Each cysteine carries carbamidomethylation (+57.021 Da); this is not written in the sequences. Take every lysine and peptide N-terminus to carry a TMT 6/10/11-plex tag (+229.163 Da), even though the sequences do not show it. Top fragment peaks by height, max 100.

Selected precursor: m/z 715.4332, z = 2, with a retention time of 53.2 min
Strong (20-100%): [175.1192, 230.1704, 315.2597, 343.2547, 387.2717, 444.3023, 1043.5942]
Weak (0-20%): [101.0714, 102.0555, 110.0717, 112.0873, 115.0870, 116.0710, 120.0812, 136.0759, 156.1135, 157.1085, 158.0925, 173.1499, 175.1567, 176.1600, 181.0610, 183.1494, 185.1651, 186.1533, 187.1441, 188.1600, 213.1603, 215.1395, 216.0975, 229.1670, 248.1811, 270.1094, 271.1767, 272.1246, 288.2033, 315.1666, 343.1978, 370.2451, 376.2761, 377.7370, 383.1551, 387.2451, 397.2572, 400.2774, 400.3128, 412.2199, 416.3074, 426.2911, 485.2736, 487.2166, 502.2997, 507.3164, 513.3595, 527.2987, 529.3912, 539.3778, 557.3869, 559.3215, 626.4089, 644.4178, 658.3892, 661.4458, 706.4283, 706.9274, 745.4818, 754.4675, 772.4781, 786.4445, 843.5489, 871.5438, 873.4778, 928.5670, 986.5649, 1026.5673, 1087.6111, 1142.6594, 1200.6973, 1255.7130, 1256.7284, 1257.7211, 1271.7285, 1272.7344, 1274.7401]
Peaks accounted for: 175.12 -> y1+ +R, 288.20 -> y2+ +L, 387.27 -> y3+ +V, 502.30 -> y4+ +D, 559.32 -> y5+ +G, 658.39 -> y6+ +V, 786.44 -> y7+ +Q, 873.48 -> y8+ +S, 986.56 -> y9+ +L, 1087.61 -> y10+ +T, 343.25 -> b1+ +I, 444.30 -> b2+ +T, 557.39 -> b3+ +L, 644.42 -> b4+ +S, 772.48 -> b5+ +Q, 871.54 -> b6+ +V, 928.57 -> b7+ +G, 1043.59 -> b8+ +D, 1142.66 -> b9+ +V, 157.11 -> y1-H2O+, 158.09 -> y1-NH3+, 271.18 -> y2-NH3+, 370.25 -> y3-NH3+, 485.27 -> y4-NH3+, 426.29 -> b2-H2O+, 539.38 -> b3-H2O+, 626.41 -> b4-H2O+, 754.47 -> b5-H2O+, 1026.57 -> b8-NH3+, 315.26 -> a1+, 416.31 -> a2+, 529.39 -> a3+, 843.55 -> a6+, 706.43 -> p-H2O++, 185.17 -> internal VL-CO, 187.14 -> internal TL-CO, 213.16 -> internal VL, 215.14 -> internal TL, 216.10 -> internal SQ, 272.12 -> internal VGD, 315.17 -> internal SQV, 101.07 -> Q immonium, 112.09 -> R-NH3 immonium, 230.17 -> cleaved tag, 706.93 -> p-H2O++ isotope
Possible peptides: {"ITLSQVGDVLR": "99%"}
Molecular formula: C60[13C]4H113N16[15N]O19 | Mass error: +1.1 ppm | Matched intensity: 77% | Bonds covered: 10 of 10 | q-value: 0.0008 | Source protein: Myosin light chain 1/3, skeletal muscle isoform (Myl1, P05977) | Protein positions: 64-74 | Protein's organism: Mus musculus | Neutral mass: 1428.852 Da | Order taken from the database: none

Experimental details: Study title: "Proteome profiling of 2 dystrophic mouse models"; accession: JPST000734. The sample is from Mus musculus. The sample: strain: C57BL/6 background; material: tibialis anterior muscle; health: mixed: healthy and Duchenne muscular dystrophy models; time: 16 weeks of age; multiplexed genotypes: wild type, mdx, mdx52 (3 mice each); fraction: IEF fraction 61. Digestion: trypsin. Acquired on Q Exactive with HCD.